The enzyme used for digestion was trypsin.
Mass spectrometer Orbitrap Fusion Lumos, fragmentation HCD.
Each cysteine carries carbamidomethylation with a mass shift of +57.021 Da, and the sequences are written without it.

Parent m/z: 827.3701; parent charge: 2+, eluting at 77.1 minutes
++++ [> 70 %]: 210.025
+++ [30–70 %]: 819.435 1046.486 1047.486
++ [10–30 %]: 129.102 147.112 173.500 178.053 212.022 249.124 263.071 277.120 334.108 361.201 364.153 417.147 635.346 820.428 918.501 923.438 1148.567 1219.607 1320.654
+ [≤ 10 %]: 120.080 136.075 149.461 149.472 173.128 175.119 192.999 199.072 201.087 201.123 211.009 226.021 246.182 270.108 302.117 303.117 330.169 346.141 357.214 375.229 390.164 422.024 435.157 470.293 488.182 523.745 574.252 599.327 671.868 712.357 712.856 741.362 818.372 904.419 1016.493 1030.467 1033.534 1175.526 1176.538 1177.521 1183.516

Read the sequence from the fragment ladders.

Precursor m/z = 827.3701, charge = 2+, neutral mass = 1652.726 Da.

Reading the y ions from the C-terminus, with water plus a proton (19.018) as the start:
y1 147.112: +128.094 = K
y2 246.182: +99.070 = V
y3 375.229: +129.047 = E
y5 635.346: +260.117 = a gap that could be L/I + M(+15.99), or P + Y
y7 819.435: +184.089 = a gap that could be P + S
y8 918.501: +99.066 = V
y9 1033.534: +115.033 = D
y10 1148.567: +115.033 = a mass that would fit D
y11 1219.607: +71.040 = A
y12 1320.654: +101.047 = T
From: last y ion; to: whole peptide (MH+); difference: 333.08 = an unresolved gap

b fragments, read from the N-terminus, starting with one proton (1.007):
b2 263.071: +262.064 = a gap that could be D + M(+15.99), or M + M
b3 334.108: +71.037 = A
b4 435.157: +101.049 = T

Result: [262.064]ATA[115.033]DV[184.089][260.117]EVK, incomplete where a mass is shown.

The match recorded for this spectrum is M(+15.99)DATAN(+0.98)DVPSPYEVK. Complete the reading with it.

262.064 Da is M(+15.99)D, whose residues add up to 262.062.
115.033 Da is N(+0.98), whose residues add up to 115.027.
184.089 Da is PS, whose residues add up to 184.085.
260.117 Da is PY, whose residues add up to 260.116.
Total: 1652.724 Da calculated, 1652.726 Da from the precursor.

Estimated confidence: 99%
Identified fragments:
129.102  y1-H2O
136.075  Y immonium
147.112  y1
199.072  b2-CH4SO
246.182  y2
263.071  b2
334.108  b3
357.214  y3-H2O
375.229  y3
417.147  b4-H2O
435.157  b4
488.182  b5-H2O
574.252  int(PSPYE)
635.346  y5
818.372  parent-H2O++
819.435  y7
918.501  y8
1016.493  y9-NH3
1033.534  y9
1148.567  y10
1219.607  y11
1320.654  y12